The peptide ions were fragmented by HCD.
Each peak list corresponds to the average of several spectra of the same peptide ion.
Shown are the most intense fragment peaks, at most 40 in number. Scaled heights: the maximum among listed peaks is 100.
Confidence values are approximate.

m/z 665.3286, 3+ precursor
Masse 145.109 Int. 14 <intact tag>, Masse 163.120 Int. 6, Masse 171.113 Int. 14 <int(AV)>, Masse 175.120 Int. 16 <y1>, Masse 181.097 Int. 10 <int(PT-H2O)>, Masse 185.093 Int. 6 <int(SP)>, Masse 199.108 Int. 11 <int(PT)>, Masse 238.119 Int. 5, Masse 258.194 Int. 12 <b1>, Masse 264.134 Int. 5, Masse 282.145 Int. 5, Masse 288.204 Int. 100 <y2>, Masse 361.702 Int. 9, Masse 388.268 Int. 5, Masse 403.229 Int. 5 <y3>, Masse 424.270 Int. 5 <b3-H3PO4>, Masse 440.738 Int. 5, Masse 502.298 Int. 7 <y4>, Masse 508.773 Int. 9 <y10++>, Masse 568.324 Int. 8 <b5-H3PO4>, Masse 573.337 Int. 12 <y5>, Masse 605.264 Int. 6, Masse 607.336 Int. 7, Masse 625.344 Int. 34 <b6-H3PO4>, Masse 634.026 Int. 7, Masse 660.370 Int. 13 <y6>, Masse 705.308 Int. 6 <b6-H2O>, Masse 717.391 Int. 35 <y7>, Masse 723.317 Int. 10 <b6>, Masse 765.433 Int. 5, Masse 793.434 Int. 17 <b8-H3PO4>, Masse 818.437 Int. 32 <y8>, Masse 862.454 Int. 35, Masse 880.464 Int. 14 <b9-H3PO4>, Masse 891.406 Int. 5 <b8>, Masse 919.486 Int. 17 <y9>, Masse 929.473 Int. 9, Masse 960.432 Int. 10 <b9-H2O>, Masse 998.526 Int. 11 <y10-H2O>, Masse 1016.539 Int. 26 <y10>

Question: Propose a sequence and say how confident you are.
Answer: [+144.1021]-LPS[+79.9663]GSGPASPTTGSAVDIR, probability 0.85 or [+144.1021]-LPSGS[+79.9663]GPASPTTGSAVDIR, probability 0.15
Too few site-determining ions to place the modification firmly.

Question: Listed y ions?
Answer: y1, y2, y3, y4, y5, y6, y7, y8, y9 and y10.